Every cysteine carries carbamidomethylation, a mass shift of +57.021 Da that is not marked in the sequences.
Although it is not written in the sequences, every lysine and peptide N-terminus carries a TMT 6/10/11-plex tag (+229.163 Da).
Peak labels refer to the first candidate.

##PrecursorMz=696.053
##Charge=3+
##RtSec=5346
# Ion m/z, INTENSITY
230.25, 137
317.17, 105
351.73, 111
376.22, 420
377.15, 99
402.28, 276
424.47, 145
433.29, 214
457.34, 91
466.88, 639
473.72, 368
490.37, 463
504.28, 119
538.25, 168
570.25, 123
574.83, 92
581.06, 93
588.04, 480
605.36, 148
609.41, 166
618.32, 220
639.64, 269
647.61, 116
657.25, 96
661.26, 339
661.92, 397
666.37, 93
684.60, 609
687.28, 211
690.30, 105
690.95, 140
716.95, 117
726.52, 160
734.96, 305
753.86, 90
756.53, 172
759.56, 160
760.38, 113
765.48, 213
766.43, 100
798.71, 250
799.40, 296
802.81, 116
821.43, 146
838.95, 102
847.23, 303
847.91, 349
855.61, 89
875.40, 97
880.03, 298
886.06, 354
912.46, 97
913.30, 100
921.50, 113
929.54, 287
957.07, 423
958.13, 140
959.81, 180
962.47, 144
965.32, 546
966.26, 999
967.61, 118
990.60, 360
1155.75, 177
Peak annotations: b2^2 at 351.73, y1 at 376.22, y1 13C at 377.15, y2 at 433.29, b4^2 at 473.72, y3 at 490.37, b5^2 at 538.25, b6^2 at 588.04, y4 at 618.32, b7^2 at 661.26, precursor-H2O^3 at 690.30, b8^2 at 734.96, y5 at 765.48, y5 13C at 766.43, b9^2 at 799.40, y6 at 912.46
Shortlist: {"KDEDEVFFQGGK": "99%"}
Elemental formula: C86[13C]12H151N18[15N]3O28
Monoisotopic mass: 2085.1351 Da
Bond coverage: 9 of 11
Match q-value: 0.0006
Source protein: Cytosolic iron-sulfur protein assembly protein CIAO1 homolog (PAPYR_1294, A0ABQ8USK4)
Taxon: Paratrimastix pyriformis
Residues whose order the peaks leave open: K1-D2, E3-D4

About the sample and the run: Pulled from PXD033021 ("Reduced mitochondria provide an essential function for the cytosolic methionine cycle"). The sample comes from Paratrimastix pyriformis. Proteolytic enzyme: trypsin. MS instrument: Orbitrap Fusion | fragmentation: CID. The fragment scans are low resolution (about ±0.5 m/z).